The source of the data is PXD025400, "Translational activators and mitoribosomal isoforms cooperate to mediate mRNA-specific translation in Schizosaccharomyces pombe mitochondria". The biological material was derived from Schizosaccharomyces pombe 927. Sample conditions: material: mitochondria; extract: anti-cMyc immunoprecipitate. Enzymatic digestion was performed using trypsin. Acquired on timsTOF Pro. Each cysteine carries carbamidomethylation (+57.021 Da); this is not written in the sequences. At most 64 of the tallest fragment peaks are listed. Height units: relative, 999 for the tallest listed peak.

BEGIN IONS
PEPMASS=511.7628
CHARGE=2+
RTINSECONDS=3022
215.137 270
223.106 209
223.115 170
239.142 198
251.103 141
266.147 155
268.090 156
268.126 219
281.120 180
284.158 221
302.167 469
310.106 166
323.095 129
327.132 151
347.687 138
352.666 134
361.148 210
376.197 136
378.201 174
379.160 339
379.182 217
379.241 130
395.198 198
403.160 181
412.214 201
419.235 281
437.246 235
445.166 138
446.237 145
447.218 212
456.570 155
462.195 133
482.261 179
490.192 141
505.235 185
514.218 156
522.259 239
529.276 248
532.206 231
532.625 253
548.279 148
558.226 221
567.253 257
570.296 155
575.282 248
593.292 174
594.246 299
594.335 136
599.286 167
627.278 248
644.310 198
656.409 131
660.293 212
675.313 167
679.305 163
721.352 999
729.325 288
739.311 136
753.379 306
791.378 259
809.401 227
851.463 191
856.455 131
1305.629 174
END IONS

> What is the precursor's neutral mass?
It comes to 1021.511 Da, via (m/z − 1.00728) × 2.

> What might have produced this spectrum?
- LTSYQQSPV (0.95)

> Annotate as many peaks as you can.
b2+ 215.137, b3-H2O+ 284.158, b3+ 302.167, internal SYQ-H2O 361.148, internal SYQ 379.160, y4-H2O+ 412.214, b4-H2O+ 447.218, b5-H2O+ 575.282, b5+ 593.292, b6+ 721.352

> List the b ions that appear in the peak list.
b2, b3, b5 and b6.

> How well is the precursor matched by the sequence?
Taking 511.7613 as the calculated m/z, the error equals +3.0 ppm.

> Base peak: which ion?
m/z 721.352, ion b6+, the first 6 residues (LTSYQQ), charge 1+.